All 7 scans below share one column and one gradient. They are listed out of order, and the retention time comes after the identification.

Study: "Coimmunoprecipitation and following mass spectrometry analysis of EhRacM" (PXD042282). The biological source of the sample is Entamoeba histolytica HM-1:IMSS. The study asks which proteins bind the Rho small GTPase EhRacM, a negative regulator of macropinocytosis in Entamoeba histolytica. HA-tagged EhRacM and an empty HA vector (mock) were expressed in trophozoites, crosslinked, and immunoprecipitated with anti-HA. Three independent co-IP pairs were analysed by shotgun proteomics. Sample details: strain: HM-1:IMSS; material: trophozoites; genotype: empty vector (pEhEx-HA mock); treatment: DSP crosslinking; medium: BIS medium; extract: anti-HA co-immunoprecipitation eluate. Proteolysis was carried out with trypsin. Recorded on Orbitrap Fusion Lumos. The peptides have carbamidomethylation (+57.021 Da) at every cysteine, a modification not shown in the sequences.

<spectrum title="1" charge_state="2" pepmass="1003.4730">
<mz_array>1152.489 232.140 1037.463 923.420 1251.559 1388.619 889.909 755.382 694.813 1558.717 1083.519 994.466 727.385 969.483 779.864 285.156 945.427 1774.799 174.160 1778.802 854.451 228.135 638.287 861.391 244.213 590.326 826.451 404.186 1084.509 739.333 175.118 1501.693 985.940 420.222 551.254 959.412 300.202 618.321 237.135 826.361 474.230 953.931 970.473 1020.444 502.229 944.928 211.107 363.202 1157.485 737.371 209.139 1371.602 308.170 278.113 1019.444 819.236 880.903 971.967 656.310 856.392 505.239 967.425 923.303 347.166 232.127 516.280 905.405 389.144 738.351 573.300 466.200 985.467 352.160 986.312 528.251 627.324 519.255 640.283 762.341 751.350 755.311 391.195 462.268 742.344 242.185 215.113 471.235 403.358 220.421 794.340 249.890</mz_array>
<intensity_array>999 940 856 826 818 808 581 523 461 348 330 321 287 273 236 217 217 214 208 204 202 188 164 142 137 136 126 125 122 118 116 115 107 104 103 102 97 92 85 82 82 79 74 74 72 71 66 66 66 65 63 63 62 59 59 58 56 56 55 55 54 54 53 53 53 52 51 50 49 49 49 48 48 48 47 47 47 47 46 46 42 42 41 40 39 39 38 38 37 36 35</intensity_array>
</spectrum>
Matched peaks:
mz,ion
175.118,y1 +R
232.140,y2 +G
347.166,y3 +D
404.186,y4 +G
551.254,y5 +F
638.287,y6 +S
739.333,y7 +T
826.361,y8 +S
923.420,y9 +P
1037.463,y10 +N
1152.489,y11 +D
1251.559,y12 +V
1388.619,y13 +H
694.813,y13 2+
1501.693,y14 +L
751.350,y14 2+
1558.717,y15 +G
779.864,y15 2+
861.391,y16 2+ +Y
1778.802,y17 +G
889.909,y17 2+
953.931,y18 2+ +Q
228.135,b2 +VQ
285.156,b3 +G
505.239,b5 +YG
618.321,b6 +L
755.382,b7 +H
854.451,b8 +V
969.483,b9 +D
1083.519,b10 +N
1774.799,b17
215.113,y2-NH3
905.405,y9-H2O
1019.444,y10-H2O
1020.444,y10-NH3
1371.602,y13-NH3
742.344,y14-H2O 2+
880.903,y17-H2O 2+
944.928,y18-H2O 2+
945.427,y18-NH3 2+
211.107,b2-NH3
737.371,b7-H2O
738.351,b7-NH3
590.326,a6
727.385,a7
826.451,a8
994.466,parent-H2O 2+
209.139,internal HV-CO
237.135,internal HV
278.113,internal GYG
308.170,internal GLH
352.160,internal HVD
391.195,internal GYGL
466.200,internal HVDN
471.235,internal YGLH
Potential peptides:
- VQGYGLHVDNPSTSFGDGR [0.99]
RT: 54.0 min

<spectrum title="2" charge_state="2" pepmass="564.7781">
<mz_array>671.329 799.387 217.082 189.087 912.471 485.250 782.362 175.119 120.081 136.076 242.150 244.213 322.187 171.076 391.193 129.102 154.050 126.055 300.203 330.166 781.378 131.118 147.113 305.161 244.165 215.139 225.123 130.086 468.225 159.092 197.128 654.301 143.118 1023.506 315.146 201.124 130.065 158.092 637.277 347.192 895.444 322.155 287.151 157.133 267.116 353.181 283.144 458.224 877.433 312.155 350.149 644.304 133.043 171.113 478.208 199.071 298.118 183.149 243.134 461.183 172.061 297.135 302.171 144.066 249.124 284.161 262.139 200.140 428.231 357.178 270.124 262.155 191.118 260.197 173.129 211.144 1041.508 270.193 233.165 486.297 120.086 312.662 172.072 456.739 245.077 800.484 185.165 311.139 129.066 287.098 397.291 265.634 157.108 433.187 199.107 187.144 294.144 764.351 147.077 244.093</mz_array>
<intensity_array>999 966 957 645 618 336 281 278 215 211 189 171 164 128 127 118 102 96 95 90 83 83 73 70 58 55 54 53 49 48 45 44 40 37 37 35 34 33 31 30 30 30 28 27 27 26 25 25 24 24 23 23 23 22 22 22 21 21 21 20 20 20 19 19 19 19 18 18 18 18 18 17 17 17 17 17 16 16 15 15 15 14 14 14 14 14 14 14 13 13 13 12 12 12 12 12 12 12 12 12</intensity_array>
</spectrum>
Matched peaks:
mz,ion
175.119,y1 +R
322.187,y2 +F
485.250,y3 +Y
671.329,y4 +W
799.387,y5 +Q
912.471,y6 +I
456.739,y6 2+
1041.508,y7 +E
217.082,b2 +SE
330.166,b3 +I
458.224,b4 +Q
644.304,b5 +W
157.108,y1-H2O
158.092,y1-NH3
305.161,y2-NH3
468.225,y3-NH3
654.301,y4-NH3
782.362,y5-NH3
895.444,y6-NH3
1023.506,y7-H2O
199.071,b2-H2O
312.155,b3-H2O
189.087,a2
302.171,a3
215.139,internal EI-CO
225.123,internal EI-H2O
242.150,internal IQ
243.134,internal EI
283.144,internal YF-CO
287.151,internal QW-CO
311.139,internal YF
315.146,internal QW
322.155,internal WY-CO
350.149,internal WY
428.231,internal IQW
478.208,internal QWY
120.081,immonium F
136.076,immonium Y
159.092,immonium W
Potential peptides:
- SEIQWYFR [0.99]
RT: 68.0 min

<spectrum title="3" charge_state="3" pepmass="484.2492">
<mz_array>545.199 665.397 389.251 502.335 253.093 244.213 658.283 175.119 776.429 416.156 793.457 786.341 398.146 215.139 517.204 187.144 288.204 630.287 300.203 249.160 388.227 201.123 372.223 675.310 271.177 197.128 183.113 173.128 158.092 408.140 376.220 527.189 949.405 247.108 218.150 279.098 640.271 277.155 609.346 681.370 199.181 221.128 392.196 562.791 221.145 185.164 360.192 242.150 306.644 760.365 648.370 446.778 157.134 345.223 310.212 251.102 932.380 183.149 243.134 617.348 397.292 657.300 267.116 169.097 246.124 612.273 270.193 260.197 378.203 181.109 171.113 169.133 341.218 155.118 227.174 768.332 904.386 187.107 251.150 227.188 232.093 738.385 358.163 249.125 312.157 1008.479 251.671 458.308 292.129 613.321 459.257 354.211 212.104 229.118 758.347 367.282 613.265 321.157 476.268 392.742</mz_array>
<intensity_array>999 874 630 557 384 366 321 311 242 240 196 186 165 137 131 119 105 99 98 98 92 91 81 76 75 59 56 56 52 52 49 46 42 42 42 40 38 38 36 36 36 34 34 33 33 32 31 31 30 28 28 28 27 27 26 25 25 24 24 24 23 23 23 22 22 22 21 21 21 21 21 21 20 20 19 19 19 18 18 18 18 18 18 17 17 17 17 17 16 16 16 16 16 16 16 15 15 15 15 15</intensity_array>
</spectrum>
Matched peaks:
mz,ion
175.119,y1 +R
288.204,y2 +L
389.251,y3 +T
502.335,y4 +I
251.671,y4 2+
665.397,y5 +Y
793.457,y6 +Q
253.093,b2 +HD
416.156,b3 +Y
545.199,b4 +E
658.283,b5 +I
786.341,b6 +Q
949.405,b7 +Y
158.092,y1-NH3
270.193,y2-H2O
271.177,y2-NH3
372.223,y3-NH3
648.370,y5-NH3
776.429,y6-NH3
388.227,y6-H2O 2+
398.146,b3-H2O
527.189,b4-H2O
640.271,b5-H2O
768.332,b6-H2O
932.380,b7-NH3
517.204,a4
630.287,a5
758.347,a6
187.144,internal IT-CO
197.128,internal IT-H2O
215.139,internal IT
242.150,internal IQ
243.134,internal EI
249.160,internal YI-CO
251.102,internal DY-CO
277.155,internal YI
279.098,internal DY
292.129,internal QY
360.192,internal YIT-H2O
378.203,internal YIT
408.140,internal DYE
Potential peptides:
- HDYEIQYITLR [0.99]
RT: 60.9 min

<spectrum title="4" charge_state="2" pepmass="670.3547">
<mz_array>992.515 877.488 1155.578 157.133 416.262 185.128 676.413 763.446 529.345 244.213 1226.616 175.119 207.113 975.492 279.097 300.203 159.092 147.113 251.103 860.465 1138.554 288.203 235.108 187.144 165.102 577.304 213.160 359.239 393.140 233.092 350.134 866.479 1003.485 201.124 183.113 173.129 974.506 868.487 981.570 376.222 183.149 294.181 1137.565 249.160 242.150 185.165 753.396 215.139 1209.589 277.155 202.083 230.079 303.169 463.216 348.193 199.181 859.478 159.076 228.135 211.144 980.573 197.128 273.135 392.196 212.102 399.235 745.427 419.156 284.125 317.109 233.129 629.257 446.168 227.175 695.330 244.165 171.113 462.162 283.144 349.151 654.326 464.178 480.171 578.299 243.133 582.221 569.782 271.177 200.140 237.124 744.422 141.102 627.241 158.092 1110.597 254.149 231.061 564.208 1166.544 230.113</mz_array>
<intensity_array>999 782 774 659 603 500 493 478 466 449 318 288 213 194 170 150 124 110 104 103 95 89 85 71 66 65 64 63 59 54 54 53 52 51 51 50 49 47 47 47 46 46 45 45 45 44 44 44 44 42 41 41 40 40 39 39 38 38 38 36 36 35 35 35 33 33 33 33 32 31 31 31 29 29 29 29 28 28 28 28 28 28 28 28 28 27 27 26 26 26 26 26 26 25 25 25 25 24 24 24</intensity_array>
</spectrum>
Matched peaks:
mz,ion
175.119,y1 +R
288.203,y2 +I
359.239,y3 +A
416.262,y4 +G
529.345,y5 +I
676.413,y6 +F
763.446,y7 +S
877.488,y8 +N
992.515,y9 +D
1155.578,y10 +Y
578.299,y10 2+
1226.616,y11 +A
185.128,b2 +LA
348.193,b3 +Y
463.216,b4 +D
158.092,y1-NH3
271.177,y2-NH3
399.235,y4-NH3
859.478,y8-H2O
860.465,y8-NH3
974.506,y9-H2O
975.492,y9-NH3
1137.565,y10-H2O
1138.554,y10-NH3
569.782,y10-NH3 2+
1209.589,y11-NH3
157.133,a2
171.113,internal IG
202.083,internal NS
207.113,internal AY-CO
230.079,internal DN
235.108,internal AY
242.150,internal IGA
251.103,internal YD-CO
279.097,internal YD
317.109,internal DNS
349.151,internal NSF
350.134,internal AYD
393.140,internal YDN
464.178,internal AYDN
480.171,internal YDNS
Potential peptides:
- LAYDNSFIGAIR [0.99]
RT: 67.7 min

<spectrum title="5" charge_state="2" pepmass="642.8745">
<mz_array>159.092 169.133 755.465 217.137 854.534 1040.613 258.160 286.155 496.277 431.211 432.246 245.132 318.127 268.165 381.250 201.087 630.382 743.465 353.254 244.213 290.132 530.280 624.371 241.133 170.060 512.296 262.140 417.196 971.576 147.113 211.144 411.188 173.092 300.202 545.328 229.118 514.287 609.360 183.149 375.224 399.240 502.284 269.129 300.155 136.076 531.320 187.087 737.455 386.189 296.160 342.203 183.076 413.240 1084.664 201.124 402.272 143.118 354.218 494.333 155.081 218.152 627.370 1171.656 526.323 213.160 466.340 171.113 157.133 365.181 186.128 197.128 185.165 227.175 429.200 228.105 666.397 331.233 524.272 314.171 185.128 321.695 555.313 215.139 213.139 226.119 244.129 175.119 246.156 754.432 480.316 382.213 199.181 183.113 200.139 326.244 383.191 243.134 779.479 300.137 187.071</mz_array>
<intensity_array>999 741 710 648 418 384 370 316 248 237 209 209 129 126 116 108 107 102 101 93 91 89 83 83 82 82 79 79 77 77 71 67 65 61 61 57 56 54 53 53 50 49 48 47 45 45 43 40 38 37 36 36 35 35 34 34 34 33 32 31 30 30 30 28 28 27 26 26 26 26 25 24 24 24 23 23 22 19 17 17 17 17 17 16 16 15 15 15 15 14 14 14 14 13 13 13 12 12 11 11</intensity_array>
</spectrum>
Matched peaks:
mz,ion
147.113,y1 +K
262.140,y2 +D
375.224,y3 +L
432.246,y4 +G
545.328,y5 +L
321.695,y6 2+ +P
755.465,y7 +I
854.534,y8 +V
1040.613,y9 +W
1171.656,y10 +M
245.132,b2 +LM
431.211,b3 +W
530.280,b4 +V
244.129,y2-H2O
624.371,y6-H2O
737.455,y7-H2O
512.296,y9-NH3 2+
217.137,a2
502.284,a4
143.118,internal LG-CO
171.113,internal LG
183.149,internal IP-CO
185.165,internal VI-CO
201.124,internal LD-CO
211.144,internal IP
213.160,internal VI
229.118,internal LD
258.160,internal WV-CO
268.165,internal PLG
286.155,internal WV
290.132,internal MW-CO
318.127,internal MW
381.250,internal IPLG
399.240,internal WVI
417.196,internal MWV
496.277,internal PLGLD
159.092,immonium W
Potential peptides:
- LMWVIPLGLDK [0.99]
RT: 86.8 min

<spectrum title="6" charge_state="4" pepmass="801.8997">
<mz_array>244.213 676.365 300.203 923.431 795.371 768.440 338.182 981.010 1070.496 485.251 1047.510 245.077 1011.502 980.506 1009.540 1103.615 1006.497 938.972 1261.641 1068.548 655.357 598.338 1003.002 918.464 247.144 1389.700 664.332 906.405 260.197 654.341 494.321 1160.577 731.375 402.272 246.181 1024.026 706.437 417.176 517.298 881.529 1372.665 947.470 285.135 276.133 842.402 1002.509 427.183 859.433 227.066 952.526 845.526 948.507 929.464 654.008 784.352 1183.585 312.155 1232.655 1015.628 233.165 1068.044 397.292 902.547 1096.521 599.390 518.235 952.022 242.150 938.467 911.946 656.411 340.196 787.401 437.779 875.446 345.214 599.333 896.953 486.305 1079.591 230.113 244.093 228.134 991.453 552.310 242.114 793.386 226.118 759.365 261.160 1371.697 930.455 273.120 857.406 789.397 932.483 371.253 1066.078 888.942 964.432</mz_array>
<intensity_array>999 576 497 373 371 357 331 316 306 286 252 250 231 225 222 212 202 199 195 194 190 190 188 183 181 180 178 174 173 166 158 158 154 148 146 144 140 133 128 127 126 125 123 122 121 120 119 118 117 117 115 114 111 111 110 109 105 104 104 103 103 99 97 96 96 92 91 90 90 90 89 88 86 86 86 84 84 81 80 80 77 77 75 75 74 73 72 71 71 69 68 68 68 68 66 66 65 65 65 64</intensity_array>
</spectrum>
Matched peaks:
mz,ion
246.181,y2 +VK
402.272,y4 +GV
517.298,y5 +D
664.332,y6 +M(+15.99)
795.371,y7 +M
923.431,y8 +Q
1070.496,y9 +F
1183.585,y10 +L
338.182,b3 +TVH
485.251,b4 +F
598.338,b5 +I
655.357,b6 +G
768.440,b7 +L
881.529,b8 +L
789.397,b15 2+
896.953,b17 2+ +NT
947.470,b18 2+ +T
1011.502,b19 2+ +Q
1068.044,b20 2+ +L
731.375,y7-CH4SO
859.433,y8-CH4SO
906.405,y8-NH3
1006.497,y9-CH4SO
938.467,b18-H2O 2+
938.972,b18-NH3 2+
1002.509,b19-H2O 2+
1003.002,b19-NH3 2+
1068.548,b20 2+ iso1
Potential peptides:
- TVHFIGLLSDGNVHSNTTQLFQMM(+15.99)DGVVK [0.95]
RT: 74.7 min

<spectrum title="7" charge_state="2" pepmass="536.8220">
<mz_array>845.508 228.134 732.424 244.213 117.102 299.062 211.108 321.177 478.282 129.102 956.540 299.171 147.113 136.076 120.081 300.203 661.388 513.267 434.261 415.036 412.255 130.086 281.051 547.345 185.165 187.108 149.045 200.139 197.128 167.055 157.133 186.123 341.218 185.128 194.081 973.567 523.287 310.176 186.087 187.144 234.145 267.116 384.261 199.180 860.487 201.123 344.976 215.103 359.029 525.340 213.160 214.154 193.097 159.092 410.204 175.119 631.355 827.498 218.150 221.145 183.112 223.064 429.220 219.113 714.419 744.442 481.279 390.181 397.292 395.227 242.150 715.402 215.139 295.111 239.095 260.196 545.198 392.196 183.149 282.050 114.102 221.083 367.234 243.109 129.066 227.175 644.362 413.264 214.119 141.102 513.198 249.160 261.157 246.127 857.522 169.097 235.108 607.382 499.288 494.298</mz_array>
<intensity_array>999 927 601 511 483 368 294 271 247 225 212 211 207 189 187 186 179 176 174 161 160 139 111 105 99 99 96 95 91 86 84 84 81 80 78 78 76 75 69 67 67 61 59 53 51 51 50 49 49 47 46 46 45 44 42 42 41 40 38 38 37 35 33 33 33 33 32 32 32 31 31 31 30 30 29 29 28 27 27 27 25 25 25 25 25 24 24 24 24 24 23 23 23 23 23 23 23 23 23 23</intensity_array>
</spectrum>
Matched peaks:
mz,ion
147.113,y1 +K
234.145,y2 +S
321.177,y3 +S
434.261,y4 +L
547.345,y5 +L
661.388,y6 +N
732.424,y7 +A
845.508,y8 +I
973.567,y9 +Q
228.134,b2 +VQ
341.218,b3 +I
412.255,b4 +A
129.102,y1-H2O
130.086,y1-NH3
644.362,y6-NH3
714.419,y7-H2O
715.402,y7-NH3
827.498,y8-H2O
956.540,y9-NH3
478.282,y9-H2O 2+
211.108,b2-NH3
395.227,b4-NH3
200.139,a2
384.261,a4
157.133,internal IA-CO
183.112,internal LS-H2O
185.128,internal IA
186.087,internal AN
199.180,internal LL-CO
201.123,internal LS
214.154,internal QI-CO
227.175,internal LL
242.150,internal QI
299.171,internal IAN
Potential peptides:
- VQIANLLSSK [0.99]
RT: 61.2 min